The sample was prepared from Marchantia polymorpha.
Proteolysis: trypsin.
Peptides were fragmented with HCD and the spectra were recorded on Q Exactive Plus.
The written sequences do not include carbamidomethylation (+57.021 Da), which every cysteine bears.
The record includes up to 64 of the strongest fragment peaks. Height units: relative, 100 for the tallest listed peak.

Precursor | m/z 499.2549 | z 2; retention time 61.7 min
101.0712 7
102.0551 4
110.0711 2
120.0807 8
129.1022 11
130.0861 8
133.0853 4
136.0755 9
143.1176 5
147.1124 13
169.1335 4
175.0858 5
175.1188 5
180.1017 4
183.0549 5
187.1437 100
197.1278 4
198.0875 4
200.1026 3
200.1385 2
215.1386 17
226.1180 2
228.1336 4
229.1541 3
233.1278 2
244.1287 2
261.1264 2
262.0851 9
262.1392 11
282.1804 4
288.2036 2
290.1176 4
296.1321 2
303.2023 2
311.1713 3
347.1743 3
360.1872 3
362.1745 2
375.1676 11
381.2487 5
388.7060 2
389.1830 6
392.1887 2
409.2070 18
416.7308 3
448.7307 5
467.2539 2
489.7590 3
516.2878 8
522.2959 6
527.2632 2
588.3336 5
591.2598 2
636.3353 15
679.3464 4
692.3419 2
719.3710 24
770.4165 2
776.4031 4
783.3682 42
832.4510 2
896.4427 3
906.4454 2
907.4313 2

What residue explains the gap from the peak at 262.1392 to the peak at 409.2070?
Gap of 147.0678 observed, consistent with residue mass 147.0684 for phenylalanine (F).

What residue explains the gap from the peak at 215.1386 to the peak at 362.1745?
It works out to 147.0359, which fits methionine (M) with oxidation (residue mass 147.0354).

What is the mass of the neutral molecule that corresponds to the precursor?
Computed: 996.495 Da. Method: (m/z − 1.00728) × 2.

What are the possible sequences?
TLM(+15.99)NIFDK [0.99]

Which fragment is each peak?
immonium F (120.0807) | y1-H2O (129.1022) | y1-NH3 (130.0861) | y1 (147.1124) | a2 (187.1437) | b2-H2O (197.1278) | int. NI-CO (200.1385) | b2 (215.1386) | int. NI (228.1336) | y2-H2O (244.1287) | int. LM(+15.99) (261.1264) | int. M(+15.99)N (262.0851) | y2 (262.1392) | y6-CH4SO++ (360.1872) | b3 (362.1745) | int. LM(+15.99)N (375.1676) | y6++ (392.1887) | y3 (409.2070) | y7-CH4SO++ (416.7308) | y7++ (448.7307) | precursor-CH4SO++ (467.2539) | y4 (522.2959) | y5 (636.3353) | y6-CH4SO (719.3710) | y6 (783.3682) | y7-CH4SO (832.4510)

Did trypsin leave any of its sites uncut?
Missed cleavages: none.

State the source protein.
Uncharacterized protein (AXG93_1052s1320, A0A176VU33), residues 44 to 51.

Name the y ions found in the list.
y1, y2, y3, y4, y5, y6 and y7.